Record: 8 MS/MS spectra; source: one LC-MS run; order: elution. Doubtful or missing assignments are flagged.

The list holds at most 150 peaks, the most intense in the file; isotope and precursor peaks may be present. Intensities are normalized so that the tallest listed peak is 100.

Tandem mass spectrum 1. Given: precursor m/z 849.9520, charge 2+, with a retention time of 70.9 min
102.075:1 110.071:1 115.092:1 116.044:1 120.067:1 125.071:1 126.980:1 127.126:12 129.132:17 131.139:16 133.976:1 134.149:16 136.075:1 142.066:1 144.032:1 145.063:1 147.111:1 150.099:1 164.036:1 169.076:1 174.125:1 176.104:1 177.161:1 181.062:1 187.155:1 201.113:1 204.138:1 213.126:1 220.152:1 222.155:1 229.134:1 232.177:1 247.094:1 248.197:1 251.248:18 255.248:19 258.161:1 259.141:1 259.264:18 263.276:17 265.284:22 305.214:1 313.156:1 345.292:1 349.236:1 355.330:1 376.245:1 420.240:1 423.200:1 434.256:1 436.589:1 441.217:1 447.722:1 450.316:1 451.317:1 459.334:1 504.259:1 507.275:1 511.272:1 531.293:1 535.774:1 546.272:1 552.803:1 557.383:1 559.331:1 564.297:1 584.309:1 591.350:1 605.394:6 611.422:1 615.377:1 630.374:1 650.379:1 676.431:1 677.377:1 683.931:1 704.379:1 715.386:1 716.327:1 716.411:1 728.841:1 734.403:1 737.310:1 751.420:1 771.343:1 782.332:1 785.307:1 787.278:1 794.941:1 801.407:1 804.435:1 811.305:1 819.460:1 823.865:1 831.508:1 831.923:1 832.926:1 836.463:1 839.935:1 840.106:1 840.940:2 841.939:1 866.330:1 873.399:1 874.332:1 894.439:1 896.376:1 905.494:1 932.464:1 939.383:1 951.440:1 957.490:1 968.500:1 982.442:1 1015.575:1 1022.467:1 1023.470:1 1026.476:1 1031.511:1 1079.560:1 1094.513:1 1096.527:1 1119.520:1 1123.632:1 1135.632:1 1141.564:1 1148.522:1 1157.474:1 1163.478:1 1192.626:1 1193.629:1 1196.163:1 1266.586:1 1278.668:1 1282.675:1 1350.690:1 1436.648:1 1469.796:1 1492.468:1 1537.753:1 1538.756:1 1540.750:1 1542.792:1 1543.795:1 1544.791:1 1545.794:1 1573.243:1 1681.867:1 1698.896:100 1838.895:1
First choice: [+304.2071]-DSGLGC[+57.0215]EAPGK[+304.2071]
Posterior probability: 90%
Peak assignments: 451.317 y1+ | 605.394 y3+ | 676.431 y4+ | 1135.632 y8+ | 1192.626 y9+ | 420.240 b1+ | 507.275 b2+ | 564.297 b3+ | 677.377 b4+ | 734.403 b5+ | 894.439 b6+ | 1094.513 b8+ | 840.940 prec-H2O++ | 1698.896 prec+ | 305.214 intact tag | 127.126 reporter ion | 129.132 reporter ion | 131.139 reporter ion | 134.149 reporter ion | 1193.629 y9+ isotope

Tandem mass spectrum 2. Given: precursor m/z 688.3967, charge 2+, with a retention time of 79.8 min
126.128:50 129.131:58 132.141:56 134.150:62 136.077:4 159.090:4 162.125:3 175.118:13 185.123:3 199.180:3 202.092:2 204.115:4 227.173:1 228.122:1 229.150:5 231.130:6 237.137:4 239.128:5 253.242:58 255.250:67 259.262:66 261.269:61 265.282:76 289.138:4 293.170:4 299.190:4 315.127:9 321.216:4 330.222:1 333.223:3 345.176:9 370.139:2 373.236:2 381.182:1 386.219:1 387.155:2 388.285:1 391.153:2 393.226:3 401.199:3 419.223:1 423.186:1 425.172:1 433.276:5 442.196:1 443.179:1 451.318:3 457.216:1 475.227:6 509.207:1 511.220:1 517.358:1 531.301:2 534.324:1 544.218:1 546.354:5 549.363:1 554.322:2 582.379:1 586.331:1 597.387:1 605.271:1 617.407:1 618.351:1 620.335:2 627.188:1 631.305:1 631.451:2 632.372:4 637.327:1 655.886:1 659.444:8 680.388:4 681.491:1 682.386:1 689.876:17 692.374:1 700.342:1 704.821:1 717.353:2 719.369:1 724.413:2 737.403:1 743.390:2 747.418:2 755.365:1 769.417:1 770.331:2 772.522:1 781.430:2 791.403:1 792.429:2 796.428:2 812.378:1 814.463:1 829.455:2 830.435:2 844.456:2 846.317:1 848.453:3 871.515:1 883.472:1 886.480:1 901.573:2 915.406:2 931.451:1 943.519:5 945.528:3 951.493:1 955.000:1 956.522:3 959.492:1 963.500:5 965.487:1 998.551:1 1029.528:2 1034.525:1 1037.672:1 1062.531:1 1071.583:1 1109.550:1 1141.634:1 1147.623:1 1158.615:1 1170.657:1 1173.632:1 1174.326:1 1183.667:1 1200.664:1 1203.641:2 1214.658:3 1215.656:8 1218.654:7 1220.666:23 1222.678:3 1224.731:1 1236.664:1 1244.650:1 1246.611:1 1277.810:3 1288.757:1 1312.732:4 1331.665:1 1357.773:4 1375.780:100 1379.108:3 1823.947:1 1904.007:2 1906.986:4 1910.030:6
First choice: [+304.2071]-QIIIEANDR
Posterior probability: 90%
Peak assignments: 175.118 y1+ | 475.227 y4+ | 717.353 y6+ | 830.435 y7+ | 943.519 y8+ | 433.276 b1+ | 546.354 b2+ | 659.444 b3+ | 772.522 b4+ | 901.573 b5+ | 387.155 y3-NH3+ | 457.216 y4-H2O+ | 1183.667 b8-H2O+ | 631.451 a3+ | 1375.780 prec+ | 126.128 reporter ion | 129.131 reporter ion | 132.141 reporter ion | 134.150 reporter ion

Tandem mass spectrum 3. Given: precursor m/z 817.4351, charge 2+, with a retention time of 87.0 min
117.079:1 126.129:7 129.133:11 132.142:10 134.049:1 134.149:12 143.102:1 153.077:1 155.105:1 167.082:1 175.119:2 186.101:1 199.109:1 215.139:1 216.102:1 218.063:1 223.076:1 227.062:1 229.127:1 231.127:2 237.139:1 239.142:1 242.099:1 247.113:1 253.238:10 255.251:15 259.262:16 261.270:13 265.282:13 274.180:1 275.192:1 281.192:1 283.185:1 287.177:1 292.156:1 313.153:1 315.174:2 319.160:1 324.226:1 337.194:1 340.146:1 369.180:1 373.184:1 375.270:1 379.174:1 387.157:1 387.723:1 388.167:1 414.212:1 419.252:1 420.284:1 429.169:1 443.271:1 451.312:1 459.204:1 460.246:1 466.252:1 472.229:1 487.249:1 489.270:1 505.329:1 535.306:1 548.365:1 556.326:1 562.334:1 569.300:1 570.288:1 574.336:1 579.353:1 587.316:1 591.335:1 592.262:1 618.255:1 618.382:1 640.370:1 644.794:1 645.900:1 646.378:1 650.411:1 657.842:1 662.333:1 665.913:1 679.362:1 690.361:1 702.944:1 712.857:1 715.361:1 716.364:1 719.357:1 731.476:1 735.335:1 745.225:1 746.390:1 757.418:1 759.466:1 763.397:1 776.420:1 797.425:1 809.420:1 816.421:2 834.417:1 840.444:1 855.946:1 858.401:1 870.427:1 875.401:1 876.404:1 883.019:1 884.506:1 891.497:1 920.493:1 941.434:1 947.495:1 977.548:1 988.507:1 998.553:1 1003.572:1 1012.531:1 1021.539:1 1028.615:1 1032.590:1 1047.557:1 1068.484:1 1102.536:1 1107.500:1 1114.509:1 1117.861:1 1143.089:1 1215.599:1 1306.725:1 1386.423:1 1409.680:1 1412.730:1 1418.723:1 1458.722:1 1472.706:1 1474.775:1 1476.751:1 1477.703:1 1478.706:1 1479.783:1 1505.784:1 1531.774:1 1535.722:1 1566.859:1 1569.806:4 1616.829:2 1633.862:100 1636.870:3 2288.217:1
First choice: [+304.2071]-NLNLC[+57.0215]GAPSEVR
Posterior probability: 90%
Peak assignments: 175.119 y1+ | 587.316 y5+ | 715.361 y7+ | 875.401 y8+ | 988.507 y9+ | 1102.536 y10+ | 1215.599 y11+ | 419.252 b1+ | 646.378 b3+ | 759.466 b4+ | 1047.557 b7+ | 569.300 y5-H2O+ | 570.288 y5-NH3+ | 618.382 a3+ | 731.476 a4+ | 1633.862 prec+ | 126.129 reporter ion | 129.133 reporter ion | 132.142 reporter ion | 134.149 reporter ion | 716.364 y7+ isotope | 876.404 y8+ isotope

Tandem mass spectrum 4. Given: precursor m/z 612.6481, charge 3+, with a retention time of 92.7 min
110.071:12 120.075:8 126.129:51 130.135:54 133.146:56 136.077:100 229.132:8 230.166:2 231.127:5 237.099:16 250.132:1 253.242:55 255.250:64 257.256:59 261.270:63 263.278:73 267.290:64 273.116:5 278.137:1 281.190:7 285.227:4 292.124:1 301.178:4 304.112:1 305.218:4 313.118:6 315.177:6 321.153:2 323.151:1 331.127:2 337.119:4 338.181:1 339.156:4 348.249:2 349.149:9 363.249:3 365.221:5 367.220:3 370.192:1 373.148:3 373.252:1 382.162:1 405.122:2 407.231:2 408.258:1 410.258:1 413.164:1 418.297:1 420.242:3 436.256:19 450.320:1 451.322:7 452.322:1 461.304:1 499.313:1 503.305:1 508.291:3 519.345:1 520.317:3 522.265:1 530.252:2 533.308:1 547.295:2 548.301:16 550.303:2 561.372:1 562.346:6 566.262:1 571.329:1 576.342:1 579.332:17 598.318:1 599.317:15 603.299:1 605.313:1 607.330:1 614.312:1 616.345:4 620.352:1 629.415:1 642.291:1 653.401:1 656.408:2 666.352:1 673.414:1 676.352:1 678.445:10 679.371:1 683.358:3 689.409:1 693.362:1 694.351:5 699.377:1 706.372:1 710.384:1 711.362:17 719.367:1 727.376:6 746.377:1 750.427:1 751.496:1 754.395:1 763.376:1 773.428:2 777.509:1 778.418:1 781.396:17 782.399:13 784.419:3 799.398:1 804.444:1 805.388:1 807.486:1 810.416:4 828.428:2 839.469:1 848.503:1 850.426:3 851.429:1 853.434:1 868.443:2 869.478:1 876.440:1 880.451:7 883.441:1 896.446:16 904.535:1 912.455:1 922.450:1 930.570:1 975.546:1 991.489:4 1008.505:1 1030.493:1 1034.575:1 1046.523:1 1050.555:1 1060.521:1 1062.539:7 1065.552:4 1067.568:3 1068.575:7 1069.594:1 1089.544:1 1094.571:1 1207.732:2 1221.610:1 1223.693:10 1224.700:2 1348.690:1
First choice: [+304.2071]-MYQTQVSDAGLYR
Posterior probability: 99%
Peak assignments: 338.181 y2+ | 508.291 y4+ | 579.332 y5+ | 694.351 y6+ | 781.396 y7+ | 880.451 y8+ | 1008.505 y9+ | 436.256 b1+ | 599.317 b2+ | 727.376 b3+ | 828.428 b4+ | 321.153 y2-NH3+ | 676.352 y6-H2O+ | 763.376 y7-H2O+ | 991.489 y9-NH3+ | 810.416 b4-H2O+ | 408.258 a1+ | 571.329 a2+ | 699.377 a3+ | 331.127 int(SDAG) | 136.077 imm Y | 305.218 intact tag | 126.129 reporter ion | 130.135 reporter ion | 133.146 reporter ion | 782.399 y7+ isotope

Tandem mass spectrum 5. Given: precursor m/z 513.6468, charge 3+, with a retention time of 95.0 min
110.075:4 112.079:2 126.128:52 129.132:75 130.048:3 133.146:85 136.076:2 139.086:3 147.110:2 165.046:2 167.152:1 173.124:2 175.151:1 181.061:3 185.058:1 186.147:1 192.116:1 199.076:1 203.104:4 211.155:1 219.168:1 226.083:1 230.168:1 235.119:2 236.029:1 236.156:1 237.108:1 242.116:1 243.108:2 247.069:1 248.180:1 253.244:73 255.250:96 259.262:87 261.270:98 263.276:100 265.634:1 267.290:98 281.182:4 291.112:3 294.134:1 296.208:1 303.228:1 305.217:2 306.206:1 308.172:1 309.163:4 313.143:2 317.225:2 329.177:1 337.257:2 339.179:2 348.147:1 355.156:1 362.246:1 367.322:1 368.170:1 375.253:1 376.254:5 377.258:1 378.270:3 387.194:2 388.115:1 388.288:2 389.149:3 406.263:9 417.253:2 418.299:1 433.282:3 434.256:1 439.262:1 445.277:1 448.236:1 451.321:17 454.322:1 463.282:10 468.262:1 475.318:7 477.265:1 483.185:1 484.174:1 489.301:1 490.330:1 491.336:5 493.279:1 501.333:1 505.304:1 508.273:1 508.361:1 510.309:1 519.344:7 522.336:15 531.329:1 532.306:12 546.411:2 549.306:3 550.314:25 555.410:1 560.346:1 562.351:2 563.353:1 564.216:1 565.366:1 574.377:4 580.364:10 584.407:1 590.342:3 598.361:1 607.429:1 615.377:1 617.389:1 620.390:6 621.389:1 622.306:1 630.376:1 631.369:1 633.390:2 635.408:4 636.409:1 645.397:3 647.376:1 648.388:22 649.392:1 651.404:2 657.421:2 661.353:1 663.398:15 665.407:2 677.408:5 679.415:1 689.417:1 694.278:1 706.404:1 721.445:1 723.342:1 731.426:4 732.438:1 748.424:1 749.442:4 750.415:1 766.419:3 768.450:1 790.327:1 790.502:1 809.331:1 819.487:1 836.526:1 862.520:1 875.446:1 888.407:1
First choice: [+304.2071]-TLETLPEK[+304.2071]
Posterior probability: 90%
Peak assignments: 451.321 y1+ | 580.364 y2+ | 677.408 y3+ | 790.502 y4+ | 406.263 b1+ | 519.344 b2+ | 648.388 b3+ | 749.442 b4+ | 862.520 b5+ | 562.351 y2-H2O+ | 501.333 b2-H2O+ | 630.376 b3-H2O+ | 731.426 b4-H2O+ | 378.270 a1+ | 620.390 a3+ | 721.445 a4+ | 305.217 intact tag | 126.128 reporter ion | 129.132 reporter ion | 133.146 reporter ion | 563.353 y2-H2O+ isotope | 621.389 a3+ isotope | 649.392 b3+ isotope

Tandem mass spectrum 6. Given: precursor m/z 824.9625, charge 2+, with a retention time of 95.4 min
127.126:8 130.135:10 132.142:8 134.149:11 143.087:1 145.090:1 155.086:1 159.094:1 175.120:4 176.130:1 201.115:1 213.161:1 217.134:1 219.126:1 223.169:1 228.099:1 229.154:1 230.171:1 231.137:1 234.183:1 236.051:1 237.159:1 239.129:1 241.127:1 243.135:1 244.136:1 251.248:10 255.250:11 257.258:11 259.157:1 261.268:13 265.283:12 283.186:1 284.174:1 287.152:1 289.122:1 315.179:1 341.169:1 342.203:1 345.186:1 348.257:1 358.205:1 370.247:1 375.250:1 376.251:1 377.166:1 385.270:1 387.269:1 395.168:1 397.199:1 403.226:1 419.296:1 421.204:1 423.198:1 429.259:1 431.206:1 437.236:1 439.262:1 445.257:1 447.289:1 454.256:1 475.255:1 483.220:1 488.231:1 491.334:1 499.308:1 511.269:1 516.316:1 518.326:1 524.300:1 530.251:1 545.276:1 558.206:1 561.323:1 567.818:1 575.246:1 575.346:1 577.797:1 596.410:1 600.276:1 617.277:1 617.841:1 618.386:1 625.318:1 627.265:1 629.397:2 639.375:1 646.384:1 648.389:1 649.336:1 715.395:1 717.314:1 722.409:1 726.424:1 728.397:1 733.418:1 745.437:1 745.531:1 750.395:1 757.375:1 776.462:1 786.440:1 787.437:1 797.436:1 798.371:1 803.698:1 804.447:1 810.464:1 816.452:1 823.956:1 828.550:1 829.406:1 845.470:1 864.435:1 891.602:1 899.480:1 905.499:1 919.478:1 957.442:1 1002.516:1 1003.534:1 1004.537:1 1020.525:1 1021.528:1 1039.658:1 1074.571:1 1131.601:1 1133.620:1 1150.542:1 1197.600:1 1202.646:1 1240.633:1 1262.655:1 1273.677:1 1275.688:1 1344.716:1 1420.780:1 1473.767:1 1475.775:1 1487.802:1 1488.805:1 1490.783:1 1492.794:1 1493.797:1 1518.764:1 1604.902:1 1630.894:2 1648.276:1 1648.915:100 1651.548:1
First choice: [+304.2071]-AAAGASATDLELVR
Posterior probability: 60%
Peak assignments: 175.120 y1+ | 387.269 y3+ | 516.316 y4+ | 629.397 y5+ | 845.470 y7+ | 1003.534 y9+ | 1074.571 y10+ | 1131.601 y11+ | 1202.646 y12+ | 1273.677 y13+ | 376.251 b1+ | 447.289 b2+ | 518.326 b3+ | 575.346 b4+ | 646.384 b5+ | 733.418 b6+ | 804.447 b7+ | 905.499 b8+ | 1020.525 b9+ | 1133.620 b10+ | 1262.655 b11+ | 370.247 y3-NH3+ | 726.424 y6-H2O+ | 899.480 y8-NH3+ | 715.395 b6-H2O+ | 786.440 b7-H2O+ | 1002.516 b9-H2O+ | 348.257 a1+ | 419.296 a2+ | 618.386 a5+ | 776.462 a7+ | 816.452 prec-NH3++ | 1648.915 prec+ | 127.126 reporter ion | 130.135 reporter ion | 132.142 reporter ion | 134.149 reporter ion | 1004.537 y9+ isotope | 1021.528 b9+ isotope

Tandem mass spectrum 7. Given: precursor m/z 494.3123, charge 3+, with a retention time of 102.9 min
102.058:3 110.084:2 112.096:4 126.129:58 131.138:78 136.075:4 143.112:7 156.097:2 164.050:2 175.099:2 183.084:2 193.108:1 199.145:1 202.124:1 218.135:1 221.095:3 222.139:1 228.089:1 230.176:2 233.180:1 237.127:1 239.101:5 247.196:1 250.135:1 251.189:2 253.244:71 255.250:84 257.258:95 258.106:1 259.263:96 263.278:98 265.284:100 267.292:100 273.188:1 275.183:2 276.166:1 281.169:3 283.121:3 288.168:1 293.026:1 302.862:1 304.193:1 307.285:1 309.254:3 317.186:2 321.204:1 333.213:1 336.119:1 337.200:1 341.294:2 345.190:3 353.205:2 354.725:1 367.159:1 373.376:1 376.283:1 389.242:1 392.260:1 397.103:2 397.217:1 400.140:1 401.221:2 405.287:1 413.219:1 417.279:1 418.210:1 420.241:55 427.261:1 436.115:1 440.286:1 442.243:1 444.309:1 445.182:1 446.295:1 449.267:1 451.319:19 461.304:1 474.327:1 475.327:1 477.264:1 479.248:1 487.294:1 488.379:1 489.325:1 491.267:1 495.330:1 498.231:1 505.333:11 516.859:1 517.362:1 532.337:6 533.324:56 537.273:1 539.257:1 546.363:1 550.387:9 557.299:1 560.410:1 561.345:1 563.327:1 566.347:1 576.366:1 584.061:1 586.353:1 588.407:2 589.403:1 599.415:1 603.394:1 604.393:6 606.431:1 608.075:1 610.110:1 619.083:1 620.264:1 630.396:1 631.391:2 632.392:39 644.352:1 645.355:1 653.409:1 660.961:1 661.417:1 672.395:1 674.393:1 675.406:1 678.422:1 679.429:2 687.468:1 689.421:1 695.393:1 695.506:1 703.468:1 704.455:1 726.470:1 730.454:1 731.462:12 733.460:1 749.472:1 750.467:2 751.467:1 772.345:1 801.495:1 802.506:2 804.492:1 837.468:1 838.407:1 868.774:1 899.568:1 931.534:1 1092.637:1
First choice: [+304.2071]-DIVVAEVK[+304.2071]
Posterior probability: 99%
Peak assignments: 451.319 y1+ | 550.387 y2+ | 679.429 y3+ | 750.467 y4+ | 420.241 b1+ | 533.324 b2+ | 632.392 b3+ | 731.462 b4+ | 931.534 b6+ | 661.417 y3-H2O+ | 505.333 a2+ | 604.393 a3+ | 703.468 a4+ | 126.129 reporter ion | 131.138 reporter ion | 751.467 y4+ isotope

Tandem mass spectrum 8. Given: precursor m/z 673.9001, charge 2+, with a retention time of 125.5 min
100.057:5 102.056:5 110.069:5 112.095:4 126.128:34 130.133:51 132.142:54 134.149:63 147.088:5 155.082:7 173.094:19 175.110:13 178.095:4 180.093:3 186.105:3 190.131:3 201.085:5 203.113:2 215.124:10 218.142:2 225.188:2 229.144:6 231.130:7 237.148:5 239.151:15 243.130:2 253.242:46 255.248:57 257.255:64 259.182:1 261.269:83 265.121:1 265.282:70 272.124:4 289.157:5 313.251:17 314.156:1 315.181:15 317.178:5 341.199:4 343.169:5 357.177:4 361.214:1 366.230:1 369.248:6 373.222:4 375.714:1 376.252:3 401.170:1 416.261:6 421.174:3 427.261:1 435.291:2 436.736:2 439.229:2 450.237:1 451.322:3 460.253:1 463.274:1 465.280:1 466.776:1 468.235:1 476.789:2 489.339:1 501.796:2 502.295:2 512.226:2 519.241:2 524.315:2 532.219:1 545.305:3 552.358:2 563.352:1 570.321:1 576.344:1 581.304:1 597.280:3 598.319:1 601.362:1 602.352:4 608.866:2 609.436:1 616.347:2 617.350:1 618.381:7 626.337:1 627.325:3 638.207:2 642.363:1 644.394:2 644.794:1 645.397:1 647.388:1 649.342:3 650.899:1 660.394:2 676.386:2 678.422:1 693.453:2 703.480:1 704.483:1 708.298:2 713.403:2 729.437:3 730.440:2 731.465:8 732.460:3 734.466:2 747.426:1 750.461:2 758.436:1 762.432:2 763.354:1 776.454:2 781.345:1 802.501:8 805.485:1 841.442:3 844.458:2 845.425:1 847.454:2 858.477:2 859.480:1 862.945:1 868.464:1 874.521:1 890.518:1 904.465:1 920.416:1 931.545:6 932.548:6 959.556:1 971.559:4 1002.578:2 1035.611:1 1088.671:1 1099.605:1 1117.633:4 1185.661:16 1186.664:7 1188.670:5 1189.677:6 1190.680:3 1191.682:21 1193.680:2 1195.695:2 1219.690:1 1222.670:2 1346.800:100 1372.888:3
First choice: [+304.2071]-ALEIAEALGR
Posterior probability: 90%
Peak assignments: 416.261 y4+ | 545.305 y5+ | 616.347 y6+ | 729.437 y7+ | 858.477 y8+ | 971.559 y9+ | 376.252 b1+ | 489.339 b2+ | 618.381 b3+ | 731.465 b4+ | 802.501 b5+ | 931.545 b6+ | 1002.578 b7+ | 841.442 y8-NH3+ | 1346.800 prec+ | 102.056 imm E | 126.128 reporter ion | 130.133 reporter ion | 132.142 reporter ion | 134.149 reporter ion | 617.350 y6+ isotope | 730.440 y7+ isotope | 859.480 y8+ isotope | 932.548 b6+ isotope

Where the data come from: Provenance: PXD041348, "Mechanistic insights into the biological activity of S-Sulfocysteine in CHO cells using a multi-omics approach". Sample origin: Cricetulus griseus. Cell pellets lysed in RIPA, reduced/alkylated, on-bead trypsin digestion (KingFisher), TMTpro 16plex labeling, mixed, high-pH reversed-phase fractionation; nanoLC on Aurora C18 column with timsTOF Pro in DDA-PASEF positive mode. Sample conditions: run type: fraction series; strain: CHO-K1 GS; material: cells; extract: tryptic peptides, high pH reversed-phase fraction; fraction: fraction 2. Digestion protease: trypsin. Tandem mass spectra were obtained on timsTOF Pro.